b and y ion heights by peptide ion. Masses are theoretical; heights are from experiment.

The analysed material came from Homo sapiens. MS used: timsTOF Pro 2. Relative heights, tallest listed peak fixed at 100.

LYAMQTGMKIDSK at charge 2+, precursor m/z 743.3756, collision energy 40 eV
• 234.145 — 55.0 = y2
• 348.192 — 80.0 = b3
• 349.172 — 60.8 = y3
• 462.256 — 55.8 = y4
• 479.232 — 57.5 = b4
• 590.351 — 100.0 = y5
• 708.339 — 45.0 = b6
• 721.391 — 36.7 = y6
• 778.413 — 60.8 = y7
• 879.460 — 72.5 = y8
• 1007.519 — 52.5 = y9
• 1137.579 — 28.3 = b10
• 1138.559 — 30.8 = y10
• 1209.597 — 54.2 = y11
• 1252.606 — 32.5 = b11

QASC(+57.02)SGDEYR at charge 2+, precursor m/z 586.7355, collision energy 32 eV
• 467.225 — 61.7 = y3
• 582.252 — 64.2 = y4
• 639.273 — 98.8 = y5
• 726.305 — 11.1 = y6
• 886.336 — 24.7 = y7
• 973.368 — 60.5 = y8
• 1044.405 — 100.0 = y9

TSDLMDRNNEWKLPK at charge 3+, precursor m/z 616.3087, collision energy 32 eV
• 244.166 — 42.7 = y2
• 304.114 — 31.6 = b3
• 357.250 — 30.4 = y3
• 400.737 — 47.4 = y6(2+)
• 417.198 — 12.3 = b4
• 485.345 — 32.2 = y4
• 592.830 — 40.9 = y9(2+)
• 650.344 — 55.6 = y10(2+)
• 663.265 — 31.0 = b6
• 671.424 — 49.1 = y5
• 715.864 — 53.2 = y11(2+)
• 772.406 — 100.0 = y12(2+)
• 829.920 — 31.6 = y13(2+)
• 850.907 — 32.2 = b14(2+)
• 873.436 — 51.5 = y14(2+)
• 1362.574 — 22.2 = b11

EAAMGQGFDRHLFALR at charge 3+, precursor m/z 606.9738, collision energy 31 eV
• 288.203 — 50.0 = y2
• 506.309 — 47.0 = y4
• 587.828 — 50.8 = y9(2+)
• 616.338 — 47.7 = y10(2+)
• 619.393 — 38.6 = y5
• 657.306 — 53.0 = b12(2+)
• 680.368 — 53.8 = y11(2+)
• 708.878 — 94.7 = y12(2+)
• 756.452 — 62.1 = y6
• 774.399 — 100.0 = y13(2+)
• 809.917 — 80.3 = y14(2+)
• 845.436 — 74.2 = y15(2+)

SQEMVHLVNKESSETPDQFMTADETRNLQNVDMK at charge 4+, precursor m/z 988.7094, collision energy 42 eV
• 216.098 — 53.1 = b2
• 345.140 — 40.0 = b3
• 476.181 — 26.9 = b4
• 519.755 — 40.6 = b9(2+)
• 575.249 — 54.3 = b5
• 606.292 — 38.3 = y5
• 609.817 — 64.6 = y10(2+)
• 648.324 — 33.7 = b11(2+)
• 691.840 — 49.1 = b12(2+)
• 712.308 — 62.8 = b6
• 799.878 — 20.0 = b14(2+)
• 825.392 — 48.0 = b7
• 850.401 — 100.0 = b15(2+)
• 924.461 — 20.0 = b8
• 956.441 — 29.7 = b17(2+)
• 956.948 — 38.9 = y16(2+)
• 1020.977 — 30.3 = y17(2+)
• 1038.504 — 21.7 = b9
• 1094.005 — 35.4 = b19(2+)
• 1127.017 — 90.3 = y19(2+)
• 1177.541 — 24.0 = y20(2+)
• 1242.062 — 55.4 = y21(2+)
• 1285.578 — 21.7 = y22(2+)
• 1295.641 — 36.0 = b11
• 1329.094 — 40.0 = y23(2+)
• 1347.669 — 29.2 = y11
• 1514.685 — 41.1 = y26(2+)
• 1533.733 — 46.9 = y13

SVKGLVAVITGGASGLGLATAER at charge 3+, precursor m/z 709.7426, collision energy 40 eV
• 434.287 — 37.3 = b9(2+)
• 476.246 — 18.6 = y4
• 484.811 — 24.8 = b10(2+)
• 485.308 — 33.7 = b5
• 513.321 — 21.9 = b11(2+)
• 541.832 — 30.7 = b12(2+)
• 547.283 — 43.1 = y5
• 584.377 — 22.2 = b6
• 630.831 — 23.2 = y14(2+)
• 655.414 — 19.6 = b7
• 660.367 — 14.4 = y6
• 717.389 — 100.0 = y7
• 754.482 — 53.9 = b8
• 830.473 — 20.3 = y8
• 867.566 — 25.5 = b9
• 887.495 — 26.8 = y9
• 968.614 — 19.9 = b10
• 974.527 — 53.3 = y10
• 1045.564 — 20.9 = y11
• 1082.657 — 23.5 = b12
• 1102.585 — 13.4 = y12
• 1159.607 — 17.0 = y13
• 1260.654 — 16.3 = y14
• 1297.747 — 14.7 = b15
• 1467.853 — 24.5 = b17

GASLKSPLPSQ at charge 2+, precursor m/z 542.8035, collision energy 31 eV
• 234.108 — 45.7 = y2
• 329.182 — 55.9 = b4
• 331.161 — 86.6 = y3
• 444.245 — 64.6 = y4
• 541.298 — 48.8 = y5
• 544.309 — 87.4 = b6
• 628.330 — 52.7 = y6
• 641.362 — 54.3 = b7
• 754.446 — 100.0 = b8
• 756.425 — 38.6 = y7
• 851.499 — 49.6 = b9
• 869.509 — 47.2 = y8
• 938.531 — 36.2 = b10
• 956.541 — 40.9 = y9

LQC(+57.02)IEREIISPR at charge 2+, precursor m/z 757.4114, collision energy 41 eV
• 242.150 — 61.2 = b2
• 402.181 — 91.3 = b3
• 585.372 — 46.6 = y5
• 714.414 — 100.0 = y6
• 929.451 — 55.3 = b7
• 999.558 — 40.8 = y8
• 1155.619 — 8.7 = b9

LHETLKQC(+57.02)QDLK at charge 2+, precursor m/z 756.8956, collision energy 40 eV
• 251.150 — 100.0 = b2
• 380.193 — 64.7 = b3
• 481.241 — 16.8 = b4
• 663.313 — 46.8 = y5
• 722.420 — 34.1 = b6
• 791.372 — 17.3 = y6
• 919.467 — 35.8 = y7
• 1032.551 — 42.2 = y8
• 1133.598 — 29.5 = y9
• 1138.567 — 33.5 = b9
• 1253.594 — 27.2 = b10
• 1262.641 — 38.7 = y10

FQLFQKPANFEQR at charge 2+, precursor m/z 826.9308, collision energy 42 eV
• 276.134 — 45.7 = b2
• 303.178 — 60.4 = y2
• 389.218 — 65.5 = b3
• 432.220 — 100.0 = y3
• 536.287 — 22.4 = b4
• 579.289 — 43.1 = y4
• 664.345 — 61.2 = b5
• 693.331 — 52.6 = y5
• 792.440 — 40.5 = b6
• 861.421 — 76.7 = y7
• 960.530 — 64.6 = b8
• 989.516 — 45.7 = y8
• 1074.573 — 54.3 = b9
• 1117.575 — 18.1 = y9
• 1264.643 — 44.0 = y10
• 1350.684 — 67.2 = b11
• 1377.727 — 66.4 = y11

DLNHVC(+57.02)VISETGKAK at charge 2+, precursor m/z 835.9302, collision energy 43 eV
• 480.220 — 100.0 = b4
• 504.314 — 58.4 = y5
• 579.289 — 88.8 = b5
• 720.389 — 38.2 = y7
• 739.319 — 11.2 = b6
• 833.473 — 64.1 = y8
• 838.388 — 49.4 = b7
• 932.541 — 28.1 = y9
• 951.472 — 100.0 = b8
• 1038.504 — 21.4 = b9
• 1092.572 — 73.0 = y10
• 1191.640 — 65.2 = y11
• 1453.710 — 65.2 = b13

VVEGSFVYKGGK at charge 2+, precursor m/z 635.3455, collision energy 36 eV
• 199.144 — 28.6 = b2
• 261.156 — 33.4 = y3
• 328.187 — 23.0 = b3
• 389.251 — 25.4 = y4
• 472.240 — 23.3 = b5
• 552.314 — 32.4 = y5
• 619.309 — 16.0 = b6
• 651.382 — 75.2 = y6
• 718.377 — 7.3 = b7
• 798.451 — 19.2 = y7
• 881.440 — 15.3 = b8
• 885.483 — 18.8 = y8
• 942.504 — 60.6 = y9
• 1009.535 — 8.0 = b9
• 1071.547 — 100.0 = y10
• 1123.578 — 25.1 = b11
• 1170.615 — 22.6 = y11